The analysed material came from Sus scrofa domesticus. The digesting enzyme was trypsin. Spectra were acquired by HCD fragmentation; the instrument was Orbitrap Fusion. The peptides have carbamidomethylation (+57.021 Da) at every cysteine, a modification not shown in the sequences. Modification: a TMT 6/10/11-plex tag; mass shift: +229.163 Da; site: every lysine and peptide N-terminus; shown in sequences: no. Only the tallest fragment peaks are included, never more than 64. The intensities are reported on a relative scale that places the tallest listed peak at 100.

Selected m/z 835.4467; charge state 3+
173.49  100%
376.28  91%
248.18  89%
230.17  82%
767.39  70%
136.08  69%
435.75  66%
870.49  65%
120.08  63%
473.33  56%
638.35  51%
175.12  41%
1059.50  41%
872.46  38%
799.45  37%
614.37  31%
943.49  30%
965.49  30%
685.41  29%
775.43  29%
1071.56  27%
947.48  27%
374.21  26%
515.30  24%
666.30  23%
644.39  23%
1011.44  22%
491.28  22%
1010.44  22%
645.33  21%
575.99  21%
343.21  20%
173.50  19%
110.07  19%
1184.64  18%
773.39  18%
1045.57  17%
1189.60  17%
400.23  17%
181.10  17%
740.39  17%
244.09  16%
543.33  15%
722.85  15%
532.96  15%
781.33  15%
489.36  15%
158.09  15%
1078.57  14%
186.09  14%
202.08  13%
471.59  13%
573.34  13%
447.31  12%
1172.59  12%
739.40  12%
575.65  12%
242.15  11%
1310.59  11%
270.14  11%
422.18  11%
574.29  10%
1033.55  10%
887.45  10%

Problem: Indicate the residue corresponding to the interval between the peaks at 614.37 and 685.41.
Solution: The peaks are 71.04 apart, matching alanine (A) with residue mass 71.04.

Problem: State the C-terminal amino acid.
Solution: Arginine [R].

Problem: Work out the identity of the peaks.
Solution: 175.12: y_1 +R, 374.21: y_4 +GAA, 574.29: y_6 +AE, 645.33: y_7 +A, 773.39: y_8 +Q, 872.46: y_9 +V, 943.49: y_10 +A, 1071.56: y_11 +Q, 1184.64: y_12 +L, 543.33: b_3 +AIE, 614.37: b_4 +A, 685.41: b_5 +A, 799.45: b_6 +N, 870.49: b_7 +A, 1033.55: b_8 +Y, 158.09: y_1-NH3, 1189.60: b_10-H2O, 136.08: immonium Y, 230.17: whole tag

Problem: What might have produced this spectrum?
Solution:
1. AIEAANAYSSILQAVQAAEGAAR (99%)
Looks chimeric with: NFFEPTLLSNVTQDMLCSR (3+, m/z 834.42): 422.18: y_3, 491.28: b_2, 638.35: b_3, 666.30: y_5, 767.39: b_4, 781.33: y_6, 965.49: b_6, 1010.44: y_8, 1078.57: b_7